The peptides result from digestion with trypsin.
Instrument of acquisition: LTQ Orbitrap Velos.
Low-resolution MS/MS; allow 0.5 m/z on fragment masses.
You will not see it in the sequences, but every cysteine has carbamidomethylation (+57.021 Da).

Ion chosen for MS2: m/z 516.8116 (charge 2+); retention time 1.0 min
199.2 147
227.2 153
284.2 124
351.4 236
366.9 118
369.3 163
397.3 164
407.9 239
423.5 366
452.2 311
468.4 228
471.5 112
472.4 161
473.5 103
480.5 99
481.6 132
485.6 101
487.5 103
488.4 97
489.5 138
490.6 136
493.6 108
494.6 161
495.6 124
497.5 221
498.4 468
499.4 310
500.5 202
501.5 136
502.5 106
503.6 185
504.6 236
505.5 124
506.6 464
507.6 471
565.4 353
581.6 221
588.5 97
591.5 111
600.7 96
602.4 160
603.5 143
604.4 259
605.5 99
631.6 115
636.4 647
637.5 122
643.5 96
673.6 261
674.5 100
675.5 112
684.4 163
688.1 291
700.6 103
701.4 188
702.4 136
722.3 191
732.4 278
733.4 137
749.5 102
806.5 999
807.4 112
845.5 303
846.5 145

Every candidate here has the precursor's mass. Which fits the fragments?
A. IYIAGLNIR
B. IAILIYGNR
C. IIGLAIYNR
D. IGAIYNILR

Answer: C

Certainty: 99%
Annotation:
y3 452.2
y4 565.4
y5 636.4
y6 749.5
y7 806.5
b2 227.2
b3 284.2
b4 397.3
b5 468.4
b6 581.6
y6-NH3 732.4
a2 199.2
precursor-H2O 2+ 507.6
y5 isotope 637.5
y6-NH3 isotope 733.4
y7 isotope 807.4